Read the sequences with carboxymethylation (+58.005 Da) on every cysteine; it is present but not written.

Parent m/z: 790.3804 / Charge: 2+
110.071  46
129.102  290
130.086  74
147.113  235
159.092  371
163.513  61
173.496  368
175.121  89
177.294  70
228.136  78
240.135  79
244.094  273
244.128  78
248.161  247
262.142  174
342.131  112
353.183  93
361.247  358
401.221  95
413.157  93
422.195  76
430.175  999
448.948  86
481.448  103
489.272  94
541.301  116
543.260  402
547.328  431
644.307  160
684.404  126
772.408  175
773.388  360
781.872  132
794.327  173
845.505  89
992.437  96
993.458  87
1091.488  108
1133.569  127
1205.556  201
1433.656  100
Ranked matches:
1) RNQSFCPTVNLDK [0.99]
Calculated monoisotopic mass: 1578.7460 Da
Intensity explained: 23%
Backbone bonds with an ion: 6 of 12
Source protein: Large ribosomal subunit protein uL15 (RPL27A, P46776)
Position in protein: 65-77
Residues whose order the peaks leave open: R1-C6, P7-T8
Assignments:
  147.113 y1
  262.142 y2
  489.272 y4
  794.327 b6
  992.437 b8
  1091.488 b9
  1205.556 b10
  1433.656 b12
  129.102 y1-H2O
  130.086 y1-NH3
  244.128 y2-H2O
  781.872 p-NH3(2+)

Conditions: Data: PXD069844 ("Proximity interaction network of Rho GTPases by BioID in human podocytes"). The sample was prepared from Homo sapiens. Recorded for this sample: material: immortalized podocytes, streptavidin pulldown; treatment: BioID bait Cdc42; genotype: wild type. The protease used was trypsin. Instrument = Orbitrap Fusion.